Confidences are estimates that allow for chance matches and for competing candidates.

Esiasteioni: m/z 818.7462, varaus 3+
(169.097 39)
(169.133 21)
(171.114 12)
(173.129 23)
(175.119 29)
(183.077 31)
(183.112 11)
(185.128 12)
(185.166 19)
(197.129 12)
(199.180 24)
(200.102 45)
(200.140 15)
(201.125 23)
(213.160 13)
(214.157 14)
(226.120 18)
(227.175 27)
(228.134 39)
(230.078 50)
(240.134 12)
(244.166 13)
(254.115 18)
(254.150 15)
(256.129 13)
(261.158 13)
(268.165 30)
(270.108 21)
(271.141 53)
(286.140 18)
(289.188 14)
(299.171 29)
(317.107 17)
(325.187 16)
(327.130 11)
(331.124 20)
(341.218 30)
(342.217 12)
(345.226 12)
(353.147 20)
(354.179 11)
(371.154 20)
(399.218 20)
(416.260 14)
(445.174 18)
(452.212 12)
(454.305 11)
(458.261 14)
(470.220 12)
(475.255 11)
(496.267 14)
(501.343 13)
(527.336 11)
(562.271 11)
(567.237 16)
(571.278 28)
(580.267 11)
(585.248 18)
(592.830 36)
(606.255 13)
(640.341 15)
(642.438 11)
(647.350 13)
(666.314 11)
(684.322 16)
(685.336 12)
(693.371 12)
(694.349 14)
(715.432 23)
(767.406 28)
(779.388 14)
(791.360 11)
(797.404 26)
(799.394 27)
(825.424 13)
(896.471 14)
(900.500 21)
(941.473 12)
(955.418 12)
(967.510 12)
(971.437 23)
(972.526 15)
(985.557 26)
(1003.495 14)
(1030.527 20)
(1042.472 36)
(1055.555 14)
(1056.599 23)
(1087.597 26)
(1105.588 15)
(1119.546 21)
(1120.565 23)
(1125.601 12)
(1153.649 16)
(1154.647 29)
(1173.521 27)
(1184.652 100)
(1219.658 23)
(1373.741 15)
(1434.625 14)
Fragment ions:
ion	m/z
y1	175.12
a2	199.18
b2	227.18
y5++	286.14
b3	341.22
b4	454.31
y5	571.28
y7	799.39
y9	971.44
y10	1042.47
y11	1173.52
Putative IDs:
1) LLNLAAPVQTM[Oxidation]LMAGDLDMGHAR	0.85
2) something unlisted	0.15
PTMs: oxidation on M11; Elemental formula: C104H176N30O32S3; Monoisotopic mass: 2453.2229 Da; Backbone bonds with an ion: 9 of 22; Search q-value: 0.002; Observed mass: 2453.217 Da; Residues the ladder does not order: A5-L12, G15-D16, L17-D18, M19-A22
Apparently also in the isolation window: DNTPAVINM[Oxidation]SIVPGDTVDVIVAAK (3+, m/z 819.10): b2 230.08, y3 289.19, b3 331.12, y5 501.34, y7 715.43, y11 1087.60, y12 1184.65

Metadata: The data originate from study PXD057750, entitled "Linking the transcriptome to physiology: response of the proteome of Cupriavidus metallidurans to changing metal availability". Sample species: Cupriavidus metallidurans CH34. Recorded for this sample: medium: Tris-buffered mineral salt medium with sodium gluconate. The enzyme used for digestion was trypsin. Peptides were fragmented with HCD and the spectra were recorded on Orbitrap Exploris 480.